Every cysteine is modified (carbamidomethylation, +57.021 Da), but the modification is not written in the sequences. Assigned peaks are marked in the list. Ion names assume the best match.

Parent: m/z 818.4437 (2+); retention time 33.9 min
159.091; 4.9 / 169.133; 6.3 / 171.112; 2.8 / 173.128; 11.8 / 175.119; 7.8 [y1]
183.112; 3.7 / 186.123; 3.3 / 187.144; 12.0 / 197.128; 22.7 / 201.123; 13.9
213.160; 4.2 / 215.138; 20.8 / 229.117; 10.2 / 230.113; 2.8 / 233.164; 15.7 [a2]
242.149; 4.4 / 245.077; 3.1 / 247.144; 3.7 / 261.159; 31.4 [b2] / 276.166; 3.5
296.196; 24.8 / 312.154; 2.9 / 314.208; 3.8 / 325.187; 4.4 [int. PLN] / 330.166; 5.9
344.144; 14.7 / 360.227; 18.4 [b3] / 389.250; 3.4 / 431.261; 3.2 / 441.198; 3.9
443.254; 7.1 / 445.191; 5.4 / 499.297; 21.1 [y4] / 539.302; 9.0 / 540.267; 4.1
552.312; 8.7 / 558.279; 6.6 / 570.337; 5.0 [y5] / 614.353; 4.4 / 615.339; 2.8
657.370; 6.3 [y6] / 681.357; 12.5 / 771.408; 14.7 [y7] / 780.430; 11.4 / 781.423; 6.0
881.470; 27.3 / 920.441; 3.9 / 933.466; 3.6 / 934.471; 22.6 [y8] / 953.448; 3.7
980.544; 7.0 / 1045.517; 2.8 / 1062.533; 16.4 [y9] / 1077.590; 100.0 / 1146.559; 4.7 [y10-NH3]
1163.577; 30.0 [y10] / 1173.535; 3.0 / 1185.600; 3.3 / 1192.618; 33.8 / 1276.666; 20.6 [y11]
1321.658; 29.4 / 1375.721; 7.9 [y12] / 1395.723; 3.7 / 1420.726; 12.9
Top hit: IFVLTQYNSAPLNR (prob. 0.99)
Monoisotopic mass: 1634.8780 Da
Mass error: -3.2 ppm
Explained intensity: 31%
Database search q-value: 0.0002
Order taken from the database: I1-F2, P11-N13
Likely co-fragmented peptide: LTVEDPVTVEYITR [z=2] - b2 215.14, y2 276.17, b3 314.21, y3 389.25, y4 552.31, b5 558.28, y5 681.36, y7 881.47, y8 980.54, y9 1077.59, y10 1192.62, y11 1321.66, y12 1420.73

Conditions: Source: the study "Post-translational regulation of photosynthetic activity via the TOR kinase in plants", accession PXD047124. Taxon: Nicotiana benthamiana. Experimental condition: material: leaf; treatment: biotin labelling; time: 2 h; extract: streptavidin enrichment of biotinylated proteins. enzyme=trypsin. Acquired on Q Exactive with HCD.